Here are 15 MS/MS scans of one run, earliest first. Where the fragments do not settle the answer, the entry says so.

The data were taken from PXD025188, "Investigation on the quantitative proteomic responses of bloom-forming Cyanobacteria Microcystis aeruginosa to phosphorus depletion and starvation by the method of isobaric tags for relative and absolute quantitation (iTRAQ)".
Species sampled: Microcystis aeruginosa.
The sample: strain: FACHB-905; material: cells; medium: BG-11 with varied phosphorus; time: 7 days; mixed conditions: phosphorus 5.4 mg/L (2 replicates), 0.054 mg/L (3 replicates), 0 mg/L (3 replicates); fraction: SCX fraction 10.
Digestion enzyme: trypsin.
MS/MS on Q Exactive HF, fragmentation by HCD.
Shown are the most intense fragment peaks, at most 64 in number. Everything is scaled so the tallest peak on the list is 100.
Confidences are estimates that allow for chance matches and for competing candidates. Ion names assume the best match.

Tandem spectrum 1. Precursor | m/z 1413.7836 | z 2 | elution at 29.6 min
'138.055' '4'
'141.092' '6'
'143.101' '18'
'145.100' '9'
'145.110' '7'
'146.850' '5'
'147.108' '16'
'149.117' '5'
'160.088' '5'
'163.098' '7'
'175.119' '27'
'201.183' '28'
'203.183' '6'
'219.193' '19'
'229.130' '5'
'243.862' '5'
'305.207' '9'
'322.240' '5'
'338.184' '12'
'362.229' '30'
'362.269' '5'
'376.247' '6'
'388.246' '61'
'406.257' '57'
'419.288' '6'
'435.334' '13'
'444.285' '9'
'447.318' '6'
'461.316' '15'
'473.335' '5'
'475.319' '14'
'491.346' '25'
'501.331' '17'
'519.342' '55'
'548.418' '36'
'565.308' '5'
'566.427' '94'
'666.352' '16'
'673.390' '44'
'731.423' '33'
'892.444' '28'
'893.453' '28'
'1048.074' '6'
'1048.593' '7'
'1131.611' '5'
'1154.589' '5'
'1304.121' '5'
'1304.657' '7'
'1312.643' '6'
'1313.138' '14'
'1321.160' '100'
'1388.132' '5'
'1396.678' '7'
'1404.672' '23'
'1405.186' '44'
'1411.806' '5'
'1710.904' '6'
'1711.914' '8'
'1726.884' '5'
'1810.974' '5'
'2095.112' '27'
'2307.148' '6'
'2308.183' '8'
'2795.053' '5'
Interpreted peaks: y1 = 175.119, y2 = 338.184, b1 = 406.257, a2 = 491.346, b2-H2O = 501.331, b2 = 519.342, y4 = 565.308, y5 = 666.352, b4 = 731.423, y7 = 892.444, y7 iso1 = 893.453, y12 = 1710.904, y12 iso1 = 1711.914
Matches:
1) (+304.21)-TLPN(+0.98)GQVVGEVTK(+304.21)PETINYR as its M+2 isotope (0.85)

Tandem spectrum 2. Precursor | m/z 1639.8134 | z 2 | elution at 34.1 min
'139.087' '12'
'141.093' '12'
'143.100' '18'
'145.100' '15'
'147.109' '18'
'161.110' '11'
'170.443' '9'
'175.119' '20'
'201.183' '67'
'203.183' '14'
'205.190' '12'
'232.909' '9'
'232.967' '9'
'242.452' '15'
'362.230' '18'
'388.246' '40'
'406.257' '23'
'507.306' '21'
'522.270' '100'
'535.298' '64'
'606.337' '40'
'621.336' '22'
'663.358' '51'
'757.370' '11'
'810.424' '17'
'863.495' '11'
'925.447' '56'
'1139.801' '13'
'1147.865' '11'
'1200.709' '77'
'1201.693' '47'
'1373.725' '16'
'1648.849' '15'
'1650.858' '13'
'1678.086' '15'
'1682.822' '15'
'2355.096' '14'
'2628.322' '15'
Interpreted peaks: y1 = 175.119, b1 = 406.257, a2 = 507.306, y4 = 522.270, b2 = 535.298, b3 = 606.337, y5 = 621.336, b4 = 663.358, b5 = 810.424, b6 = 925.447, y7 = 1200.709, y11 = 1648.849
Matches:
1) (+304.21)-TEAGFN(+0.98)SINSSTDFEGDFK(+304.21)VPSYR as its M+1 isotope (0.75)
2) (+304.21)-TEAGFNSINSSTDFEGDFK(+304.21)VPSYR as its M+2 isotope (0.15)

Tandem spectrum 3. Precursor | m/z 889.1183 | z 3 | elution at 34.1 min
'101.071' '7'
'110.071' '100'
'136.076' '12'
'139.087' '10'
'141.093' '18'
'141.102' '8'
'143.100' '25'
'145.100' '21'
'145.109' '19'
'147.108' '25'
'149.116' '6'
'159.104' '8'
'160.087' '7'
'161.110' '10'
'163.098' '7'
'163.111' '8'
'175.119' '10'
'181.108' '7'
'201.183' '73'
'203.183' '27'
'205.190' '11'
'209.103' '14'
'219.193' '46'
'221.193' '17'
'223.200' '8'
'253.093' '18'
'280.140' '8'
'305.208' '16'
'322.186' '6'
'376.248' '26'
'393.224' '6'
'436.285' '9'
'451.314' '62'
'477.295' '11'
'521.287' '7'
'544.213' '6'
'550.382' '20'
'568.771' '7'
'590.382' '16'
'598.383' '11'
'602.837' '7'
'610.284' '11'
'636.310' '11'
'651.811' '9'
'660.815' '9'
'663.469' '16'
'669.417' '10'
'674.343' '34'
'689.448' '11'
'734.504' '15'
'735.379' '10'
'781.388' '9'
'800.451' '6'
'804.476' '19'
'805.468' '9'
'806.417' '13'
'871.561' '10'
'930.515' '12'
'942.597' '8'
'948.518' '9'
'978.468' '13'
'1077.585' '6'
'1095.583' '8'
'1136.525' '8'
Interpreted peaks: imm H = 110.071, intact tag = 305.208, b1 = 376.248, y1 = 451.314, b2 = 477.295, b3 = 590.382, y2 = 598.383, y3 = 669.417, b10(2+) = 674.343, b4 = 689.448, b12(2+) = 781.388, y4 = 800.451, b5 = 804.476, b7-H2O = 930.515, b7 = 948.518, b8-H2O = 1077.585, b8 = 1095.583, y18-NH3(2+) = 1136.525
Matches:
1) (+304.21)-ATLVDGSFHDVDSSEMAFK(+304.21) as its M+1 isotope (0.99)

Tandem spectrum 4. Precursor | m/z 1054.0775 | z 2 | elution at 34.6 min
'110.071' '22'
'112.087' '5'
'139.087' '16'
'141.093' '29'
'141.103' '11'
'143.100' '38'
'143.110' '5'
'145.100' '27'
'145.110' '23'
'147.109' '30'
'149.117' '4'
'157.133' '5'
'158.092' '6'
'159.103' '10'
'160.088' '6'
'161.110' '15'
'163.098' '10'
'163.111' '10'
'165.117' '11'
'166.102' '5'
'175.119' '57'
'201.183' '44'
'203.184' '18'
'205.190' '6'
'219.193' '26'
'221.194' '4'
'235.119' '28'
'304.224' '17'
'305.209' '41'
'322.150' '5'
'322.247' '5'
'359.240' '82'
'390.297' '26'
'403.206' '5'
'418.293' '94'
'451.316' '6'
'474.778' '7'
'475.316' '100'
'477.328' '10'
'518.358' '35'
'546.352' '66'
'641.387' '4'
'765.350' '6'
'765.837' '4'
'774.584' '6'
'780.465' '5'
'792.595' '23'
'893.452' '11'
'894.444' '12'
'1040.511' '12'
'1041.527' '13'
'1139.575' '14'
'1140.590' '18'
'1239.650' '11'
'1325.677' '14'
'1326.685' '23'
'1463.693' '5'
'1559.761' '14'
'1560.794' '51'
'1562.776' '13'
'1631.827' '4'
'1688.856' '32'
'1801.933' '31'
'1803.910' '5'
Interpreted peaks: imm H = 110.071, imm R-NH3 = 112.087, y1-NH3 = 158.092, y1 = 175.119, int(PH) = 235.119, intact tag = 305.209, int(PHS) = 322.150, y3 = 359.240, a1 = 390.297, b1 = 418.293, b2 = 475.316, a3 = 518.358, b3 = 546.352, b5 = 780.465, y9 = 893.452, y10 = 1040.511, y11 = 1139.575, y13 = 1325.677, y13 iso1 = 1326.685
Matches:
1) (+304.21)-IGAPHSVVFGGFSADALR as its M+2 isotope (0.99)

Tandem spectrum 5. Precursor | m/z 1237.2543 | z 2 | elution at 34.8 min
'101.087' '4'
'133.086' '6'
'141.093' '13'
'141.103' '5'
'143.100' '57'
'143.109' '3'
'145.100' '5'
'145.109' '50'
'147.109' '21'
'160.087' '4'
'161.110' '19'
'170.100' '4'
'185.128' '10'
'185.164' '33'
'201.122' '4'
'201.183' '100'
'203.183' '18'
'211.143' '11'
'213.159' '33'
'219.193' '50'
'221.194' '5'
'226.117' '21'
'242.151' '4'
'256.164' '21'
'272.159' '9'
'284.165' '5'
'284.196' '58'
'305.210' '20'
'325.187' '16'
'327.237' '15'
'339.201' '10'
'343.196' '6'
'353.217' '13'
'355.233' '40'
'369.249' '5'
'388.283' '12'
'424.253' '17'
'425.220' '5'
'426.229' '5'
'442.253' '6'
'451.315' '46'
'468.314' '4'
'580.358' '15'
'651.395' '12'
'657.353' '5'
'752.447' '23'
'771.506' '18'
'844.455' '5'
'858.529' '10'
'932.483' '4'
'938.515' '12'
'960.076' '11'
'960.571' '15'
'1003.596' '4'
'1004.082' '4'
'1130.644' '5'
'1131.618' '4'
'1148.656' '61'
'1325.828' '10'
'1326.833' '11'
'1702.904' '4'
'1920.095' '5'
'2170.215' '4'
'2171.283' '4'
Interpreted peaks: a2 = 185.164, b2 = 213.159, int(IAA) = 256.164, int(ALS) = 272.159, b3 = 284.196, intact tag = 305.210, a4 = 327.237, int(PQL) = 339.201, int(AALS) = 343.196, b4 = 355.233, int(IAAL) = 369.249, int(LSPQ) = 426.229, y1 = 451.315, b5 = 468.314, y2 = 580.358, y3 = 651.395, y4 = 752.447, y5 = 938.515, y11(2+) = 960.076, y11(2+) iso1 = 960.571, y12(2+) = 1003.596, y7-H2O = 1130.644, y7-NH3 = 1131.618, y7 = 1148.656, b10 = 1325.828, b10 iso1 = 1326.833
Matches:
1) VIAALSPQLK(+304.21)PLWTAEK(+304.21) (0.99)

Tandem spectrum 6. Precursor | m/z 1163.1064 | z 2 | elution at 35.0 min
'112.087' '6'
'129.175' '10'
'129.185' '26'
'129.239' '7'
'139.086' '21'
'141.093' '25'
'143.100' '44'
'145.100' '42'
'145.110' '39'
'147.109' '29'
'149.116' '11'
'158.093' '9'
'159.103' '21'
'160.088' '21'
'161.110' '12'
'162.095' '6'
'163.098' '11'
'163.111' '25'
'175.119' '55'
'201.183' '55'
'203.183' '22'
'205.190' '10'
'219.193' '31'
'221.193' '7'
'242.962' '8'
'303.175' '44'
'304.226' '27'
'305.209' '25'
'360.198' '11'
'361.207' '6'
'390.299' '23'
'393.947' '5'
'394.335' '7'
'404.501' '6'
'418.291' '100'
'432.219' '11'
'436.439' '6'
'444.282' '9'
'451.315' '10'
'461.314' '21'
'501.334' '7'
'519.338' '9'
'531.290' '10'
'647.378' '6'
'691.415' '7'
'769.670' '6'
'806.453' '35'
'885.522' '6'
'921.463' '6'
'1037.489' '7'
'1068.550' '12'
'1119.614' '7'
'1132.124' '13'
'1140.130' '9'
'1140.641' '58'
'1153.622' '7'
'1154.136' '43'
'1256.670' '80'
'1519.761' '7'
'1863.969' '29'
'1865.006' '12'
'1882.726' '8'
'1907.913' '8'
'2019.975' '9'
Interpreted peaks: imm R-NH3 = 112.087, y1-NH3 = 158.093, y1 = 175.119, y2 = 303.175, intact tag = 305.209, a1 = 390.299, b1 = 418.291, y3 = 432.219, b2-H2O = 501.334, b2 = 519.338, y4 = 531.290, b4 = 691.415, b5 = 806.453, y7 = 885.522, b7 = 1068.550, y9 = 1119.614, prec-H2O(2+) = 1153.622, y10 = 1256.670
Matches:
1) (+304.21)-ITTADFN(+0.98)HAYQLLVEQR as its M+1 isotope (0.90)

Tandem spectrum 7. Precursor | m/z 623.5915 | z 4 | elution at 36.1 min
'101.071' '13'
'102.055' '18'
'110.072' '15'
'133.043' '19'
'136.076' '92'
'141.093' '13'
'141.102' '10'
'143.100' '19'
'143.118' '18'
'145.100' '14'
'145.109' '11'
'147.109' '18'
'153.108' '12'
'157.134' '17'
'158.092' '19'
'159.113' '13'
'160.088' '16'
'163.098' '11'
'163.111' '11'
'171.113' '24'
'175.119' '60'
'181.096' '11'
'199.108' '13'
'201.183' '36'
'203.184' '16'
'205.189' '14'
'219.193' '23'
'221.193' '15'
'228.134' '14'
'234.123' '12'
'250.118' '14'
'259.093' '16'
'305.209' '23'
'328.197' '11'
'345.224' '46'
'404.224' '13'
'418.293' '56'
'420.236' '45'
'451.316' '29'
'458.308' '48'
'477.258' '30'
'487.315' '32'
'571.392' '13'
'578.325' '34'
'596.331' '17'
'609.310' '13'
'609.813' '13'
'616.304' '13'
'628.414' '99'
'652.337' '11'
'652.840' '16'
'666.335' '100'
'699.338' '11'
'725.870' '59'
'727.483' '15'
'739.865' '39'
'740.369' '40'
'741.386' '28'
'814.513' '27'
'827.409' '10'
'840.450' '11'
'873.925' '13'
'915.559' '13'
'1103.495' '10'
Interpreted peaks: imm E = 102.055, y1-NH3 = 158.092, y1 = 175.119, y3-NH3 = 328.197, y3 = 345.224, b1 = 420.236, y4 = 458.308, b2 = 477.258, y5 = 571.392, a3 = 596.331, b8(2+) = 609.310, b8(2+) iso1 = 609.813, y6 = 628.414, b9(2+) = 666.335, y7 = 727.483, b10(2+) = 739.865, b10(2+) iso1 = 740.369, y8 = 814.513, b13-NH3(2+) = 873.925, y9 = 915.559
Matches:
1) (+304.21)-DGFPNRPENFPTSVGLIGLR as its M+1 isotope (0.99)

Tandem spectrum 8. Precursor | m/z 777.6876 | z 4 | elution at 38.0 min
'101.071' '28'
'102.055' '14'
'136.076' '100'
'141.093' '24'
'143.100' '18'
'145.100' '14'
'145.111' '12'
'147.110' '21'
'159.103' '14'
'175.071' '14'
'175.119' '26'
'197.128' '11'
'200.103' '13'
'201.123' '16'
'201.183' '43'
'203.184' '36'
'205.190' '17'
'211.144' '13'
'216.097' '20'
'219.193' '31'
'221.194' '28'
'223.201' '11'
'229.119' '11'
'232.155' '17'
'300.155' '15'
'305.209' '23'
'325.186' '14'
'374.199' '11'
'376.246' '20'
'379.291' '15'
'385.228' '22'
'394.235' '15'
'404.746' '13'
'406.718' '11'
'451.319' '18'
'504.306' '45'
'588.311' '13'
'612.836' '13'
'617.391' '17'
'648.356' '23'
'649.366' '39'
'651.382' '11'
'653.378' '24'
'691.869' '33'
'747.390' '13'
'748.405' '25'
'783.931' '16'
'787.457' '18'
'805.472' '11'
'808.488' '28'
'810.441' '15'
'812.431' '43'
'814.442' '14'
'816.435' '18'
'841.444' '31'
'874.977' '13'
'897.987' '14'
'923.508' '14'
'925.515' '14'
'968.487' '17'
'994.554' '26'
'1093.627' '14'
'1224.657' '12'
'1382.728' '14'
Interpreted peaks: imm Q = 101.071, imm E = 102.055, y1 = 175.119, b1 = 376.246, b2 = 504.306, y5 = 588.311, b3 = 617.391, b5-H2O = 787.457, b5 = 805.472, y11(2+) = 810.441
Matches:
1) (+304.21)-AQITSLEAQIQTLEQQK(+304.21)GEINR as its M+1 isotope (0.70)
2) (+304.21)-AQITSLEAQIQ(+0.98)TLEQQK(+304.21)GEINR (0.10)

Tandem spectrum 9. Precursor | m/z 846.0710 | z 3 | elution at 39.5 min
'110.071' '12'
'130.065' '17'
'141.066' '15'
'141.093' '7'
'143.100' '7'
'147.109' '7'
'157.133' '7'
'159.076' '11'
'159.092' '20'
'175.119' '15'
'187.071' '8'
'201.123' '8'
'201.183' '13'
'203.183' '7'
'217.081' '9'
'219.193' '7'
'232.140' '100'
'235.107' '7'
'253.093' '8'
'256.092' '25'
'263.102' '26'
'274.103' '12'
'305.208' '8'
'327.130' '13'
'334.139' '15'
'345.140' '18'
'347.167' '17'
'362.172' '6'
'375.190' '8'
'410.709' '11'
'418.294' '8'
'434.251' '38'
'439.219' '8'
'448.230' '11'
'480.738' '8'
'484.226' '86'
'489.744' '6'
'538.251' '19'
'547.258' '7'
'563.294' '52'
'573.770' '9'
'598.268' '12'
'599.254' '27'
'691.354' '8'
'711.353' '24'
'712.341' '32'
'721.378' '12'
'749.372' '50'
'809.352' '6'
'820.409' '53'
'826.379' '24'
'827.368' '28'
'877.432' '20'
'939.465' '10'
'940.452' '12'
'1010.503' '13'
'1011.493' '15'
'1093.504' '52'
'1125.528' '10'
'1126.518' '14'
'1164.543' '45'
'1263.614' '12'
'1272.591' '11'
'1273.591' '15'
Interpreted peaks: imm H = 110.071, int(GT-H2O) = 141.066, int(GT) = 159.076, imm W = 159.092, y1 = 175.119, int(DA) = 187.071, int(TD) = 217.081, y2 = 232.140, int(FD-CO) = 235.107, int(HD) = 253.093, int(GTD-H2O) = 256.092, int(FD) = 263.102, int(GTD) = 274.103, int(FDA) = 334.139, int(AGTD) = 345.140, y3 = 347.167, int(VFD) = 362.172, b1 = 434.251, y4 = 484.226, b2 = 563.294, y5 = 598.268, y6 = 711.353, a3 = 721.378, b3 = 749.372, y7-NH3 = 809.352, b4 = 820.409, y7 = 826.379, b5 = 877.432, y8 = 939.465, y9 = 1010.503, b7 = 1093.504, y10 = 1125.528, b8 = 1164.543, b9 = 1263.614, y11 = 1272.591, y11 iso1 = 1273.591
Matches:
1) (+304.21)-EEWAGTDAVFDAIDINHDGR as its M+1 isotope (0.99)

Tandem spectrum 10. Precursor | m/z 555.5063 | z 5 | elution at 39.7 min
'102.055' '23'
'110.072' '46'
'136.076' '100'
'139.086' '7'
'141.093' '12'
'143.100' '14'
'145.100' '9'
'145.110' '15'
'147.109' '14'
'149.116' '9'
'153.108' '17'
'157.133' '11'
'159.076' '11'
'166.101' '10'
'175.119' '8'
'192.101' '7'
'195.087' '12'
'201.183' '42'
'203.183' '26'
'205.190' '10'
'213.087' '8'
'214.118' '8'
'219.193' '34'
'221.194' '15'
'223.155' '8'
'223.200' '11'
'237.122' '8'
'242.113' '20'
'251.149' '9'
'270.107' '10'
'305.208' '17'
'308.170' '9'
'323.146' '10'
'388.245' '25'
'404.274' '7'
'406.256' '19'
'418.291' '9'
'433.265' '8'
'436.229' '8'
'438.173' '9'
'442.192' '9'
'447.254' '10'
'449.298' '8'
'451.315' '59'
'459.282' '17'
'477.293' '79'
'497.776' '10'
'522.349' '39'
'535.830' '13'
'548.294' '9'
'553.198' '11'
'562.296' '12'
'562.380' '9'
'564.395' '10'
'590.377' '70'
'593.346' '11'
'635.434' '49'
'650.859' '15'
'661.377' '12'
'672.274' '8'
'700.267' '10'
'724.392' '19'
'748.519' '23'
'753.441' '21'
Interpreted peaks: imm E = 102.055, imm H = 110.072, imm Y = 136.076, int(TG) = 159.076, int(GH) = 195.087, int(HI-CO) = 223.155, int(HI) = 251.149, intact tag = 305.208, int(GHI) = 308.170, int(GAGH) = 323.146, b1 = 406.256, a2 = 449.298, y1 = 451.315, b2-H2O = 459.282, b2 = 477.293, y2 = 522.349, y8(2+) = 535.830, a3 = 562.380, b3 = 590.377, y9(2+) = 593.346, y3 = 635.434, y10(2+) = 650.859, y11(2+) = 724.392, y4 = 748.519, b4 = 753.441
Matches:
1) (+304.21)-TAIYTGTEAIFDDGAGHILAK(+304.21) as its M+1 isotope (0.99)

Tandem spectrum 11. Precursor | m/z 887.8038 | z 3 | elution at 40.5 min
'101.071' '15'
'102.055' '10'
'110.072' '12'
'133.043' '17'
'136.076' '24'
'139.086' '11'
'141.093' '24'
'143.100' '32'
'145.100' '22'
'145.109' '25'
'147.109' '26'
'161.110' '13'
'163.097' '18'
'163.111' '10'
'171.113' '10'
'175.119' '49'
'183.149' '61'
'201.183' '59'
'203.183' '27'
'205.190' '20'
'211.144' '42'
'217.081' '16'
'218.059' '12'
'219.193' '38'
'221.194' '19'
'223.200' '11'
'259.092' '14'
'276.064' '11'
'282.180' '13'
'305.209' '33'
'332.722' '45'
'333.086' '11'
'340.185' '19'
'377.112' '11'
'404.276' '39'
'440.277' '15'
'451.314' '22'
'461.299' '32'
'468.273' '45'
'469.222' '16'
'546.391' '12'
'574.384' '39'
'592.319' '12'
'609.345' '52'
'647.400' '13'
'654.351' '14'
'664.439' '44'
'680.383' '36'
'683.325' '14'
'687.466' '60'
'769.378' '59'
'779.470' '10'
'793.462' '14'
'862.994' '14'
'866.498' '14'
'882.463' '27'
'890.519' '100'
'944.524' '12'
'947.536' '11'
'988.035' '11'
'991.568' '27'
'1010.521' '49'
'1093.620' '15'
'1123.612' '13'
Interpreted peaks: imm Q = 101.071, imm H = 110.072, imm C(cam) = 133.043, imm Y = 136.076, y1 = 175.119, int(PIA) = 282.180, intact tag = 305.209, int(GC(+57.02)D) = 333.086, int(C(+57.02)DT) = 377.112, a1 = 440.277, b1 = 468.273, y5-NH3 = 592.319, y5 = 609.345, b2 = 654.351, y6 = 680.383, b3 = 769.378, y7 = 793.462, b4 = 882.463, y8 = 890.519, y9 = 991.568, b5 = 1010.521, b6 = 1123.612
Matches:
1) (+304.21)-YWDLQLGC(+57.02)DTLTPIAPISHR as its M+1 isotope (0.99)

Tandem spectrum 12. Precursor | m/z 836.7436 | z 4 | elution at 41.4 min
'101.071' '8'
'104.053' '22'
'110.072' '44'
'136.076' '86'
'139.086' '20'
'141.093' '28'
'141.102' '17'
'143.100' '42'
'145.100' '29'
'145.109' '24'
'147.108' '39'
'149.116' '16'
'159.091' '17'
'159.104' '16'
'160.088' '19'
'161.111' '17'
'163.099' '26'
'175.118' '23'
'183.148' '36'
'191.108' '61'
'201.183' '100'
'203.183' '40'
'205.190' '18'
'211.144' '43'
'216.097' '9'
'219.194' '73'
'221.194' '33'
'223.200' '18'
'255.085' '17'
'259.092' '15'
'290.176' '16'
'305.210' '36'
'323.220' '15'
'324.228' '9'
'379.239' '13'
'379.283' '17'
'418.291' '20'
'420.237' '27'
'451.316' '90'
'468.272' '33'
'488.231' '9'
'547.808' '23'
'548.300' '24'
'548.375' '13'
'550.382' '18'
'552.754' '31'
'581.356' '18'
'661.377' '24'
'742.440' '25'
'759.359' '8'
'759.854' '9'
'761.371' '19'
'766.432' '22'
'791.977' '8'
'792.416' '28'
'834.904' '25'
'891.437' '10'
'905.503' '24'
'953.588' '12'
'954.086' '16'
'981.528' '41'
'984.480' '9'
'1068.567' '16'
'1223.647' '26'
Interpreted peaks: imm Q = 101.071, imm Y = 136.076, imm W = 159.091, intact tag = 305.210, int(PLL) = 324.228, y1 = 451.316, b1 = 468.272, b2 = 581.356, y8(2+) = 742.440, b4 = 766.432, y9(2+) = 791.977, y12(2+) = 953.588, y12(2+) iso1 = 954.086, b6 = 981.528, b8 = 1223.647
Matches:
1) (+304.21)-YLGQTNIEITPLLVGTWQAGK(+304.21)K(+304.21) as its M+1 isotope (0.90)

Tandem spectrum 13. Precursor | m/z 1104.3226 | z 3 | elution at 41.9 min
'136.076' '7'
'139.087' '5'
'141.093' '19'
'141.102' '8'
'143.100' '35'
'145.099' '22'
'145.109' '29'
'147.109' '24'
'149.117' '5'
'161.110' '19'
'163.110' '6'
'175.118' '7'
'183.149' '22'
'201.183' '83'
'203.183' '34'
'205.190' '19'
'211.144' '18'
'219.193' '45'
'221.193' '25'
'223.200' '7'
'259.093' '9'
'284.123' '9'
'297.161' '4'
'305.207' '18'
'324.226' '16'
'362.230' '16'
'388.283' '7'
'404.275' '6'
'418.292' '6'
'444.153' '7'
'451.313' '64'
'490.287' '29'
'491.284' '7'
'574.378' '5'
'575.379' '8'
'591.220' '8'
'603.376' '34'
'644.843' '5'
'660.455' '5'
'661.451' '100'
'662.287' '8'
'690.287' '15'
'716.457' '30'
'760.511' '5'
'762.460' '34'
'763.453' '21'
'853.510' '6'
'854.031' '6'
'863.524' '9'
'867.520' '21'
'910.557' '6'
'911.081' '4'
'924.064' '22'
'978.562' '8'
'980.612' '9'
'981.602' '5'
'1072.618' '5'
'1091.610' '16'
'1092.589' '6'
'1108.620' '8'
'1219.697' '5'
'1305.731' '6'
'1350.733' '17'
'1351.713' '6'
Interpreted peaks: int(PGE) = 284.123, int(PIL) = 324.226, b1 = 362.230, int(PGEC(+57.02)) = 444.153, y1 = 451.313, b2 = 490.287, a3 = 575.379, int(PGEC(+57.02)F) = 591.220, b3 = 603.376, y3 = 661.451, int(PGEC(+57.02)FV) = 690.287, b4 = 716.457, y4 = 760.511, b8(2+) = 762.460, b5 = 863.524, b10(2+) = 867.520, b11(2+) = 924.064, b12(2+) = 980.612, b7 = 1091.610, y9 = 1350.733
Matches:
1) (+304.21)-GQLIFNNK(+304.21)PILLPGEC(+57.02)FVPIK(+304.21) as its M+1 isotope (0.99)

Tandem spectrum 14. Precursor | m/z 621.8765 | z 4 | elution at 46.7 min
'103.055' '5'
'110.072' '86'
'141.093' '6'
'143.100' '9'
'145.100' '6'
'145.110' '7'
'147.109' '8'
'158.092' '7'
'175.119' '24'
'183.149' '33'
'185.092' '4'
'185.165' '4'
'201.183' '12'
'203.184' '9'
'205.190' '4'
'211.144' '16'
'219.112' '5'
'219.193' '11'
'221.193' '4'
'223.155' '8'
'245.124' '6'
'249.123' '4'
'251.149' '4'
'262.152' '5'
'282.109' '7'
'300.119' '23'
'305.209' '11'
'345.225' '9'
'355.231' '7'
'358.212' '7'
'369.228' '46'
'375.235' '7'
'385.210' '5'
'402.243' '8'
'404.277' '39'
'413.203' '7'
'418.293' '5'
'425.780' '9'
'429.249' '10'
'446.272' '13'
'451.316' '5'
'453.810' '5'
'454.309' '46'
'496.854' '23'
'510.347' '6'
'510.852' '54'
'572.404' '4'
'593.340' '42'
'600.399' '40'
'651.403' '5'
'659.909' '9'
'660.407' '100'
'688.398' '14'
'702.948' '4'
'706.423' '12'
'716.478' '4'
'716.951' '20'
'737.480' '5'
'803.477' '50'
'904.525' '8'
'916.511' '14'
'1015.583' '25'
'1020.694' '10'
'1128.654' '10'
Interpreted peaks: y1-NH3 = 158.092, y1 = 175.119, int(IP-CO) = 183.149, int(PS) = 185.092, int(IP) = 211.144, int(FA) = 219.112, y2-NH3 = 245.124, int(FT) = 249.123, y2 = 262.152, int(PSD-H2O) = 282.109, int(PSD) = 300.119, y3-NH3 = 358.212, y3 = 375.235, y7(2+) = 402.243, int(IPSD) = 413.203, y4-NH3 = 429.249, y4 = 446.272, b3(2+) = 454.309, b4(2+) = 510.852, y5 = 593.340, b7-H2O(2+) = 651.403, b7(2+) = 660.407, y6 = 706.423, b8(2+) = 716.951, y7 = 803.477, y8 = 904.525, b4 = 1020.694
Matches:
1) (+304.21)-K(+304.21)LGIPSDLFTPIFAISR as its M+1 isotope (0.99)

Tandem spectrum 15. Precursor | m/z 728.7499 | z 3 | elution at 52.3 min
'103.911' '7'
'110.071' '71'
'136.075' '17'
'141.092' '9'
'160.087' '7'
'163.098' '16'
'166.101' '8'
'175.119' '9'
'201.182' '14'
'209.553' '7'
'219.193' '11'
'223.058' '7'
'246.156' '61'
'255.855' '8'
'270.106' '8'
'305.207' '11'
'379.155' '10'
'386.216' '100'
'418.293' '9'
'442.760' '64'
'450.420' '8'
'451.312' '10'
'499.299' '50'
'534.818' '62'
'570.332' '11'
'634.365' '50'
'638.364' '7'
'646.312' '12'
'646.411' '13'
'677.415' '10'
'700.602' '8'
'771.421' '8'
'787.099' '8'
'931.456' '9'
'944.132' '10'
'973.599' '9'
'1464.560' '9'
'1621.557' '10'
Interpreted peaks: imm H = 110.071, y1 = 175.119, y2 = 246.156, b4(2+) = 386.216, b5(2+) = 442.760, b6(2+) = 499.299, b7(2+) = 534.818, b8(2+) = 570.332, b3 = 634.365, y6 = 646.312, b10(2+) = 677.415, b4 = 771.421
Matches:
1) (+304.21)-TVEHLLAALTALGVEDAR as its M+1 isotope (0.99)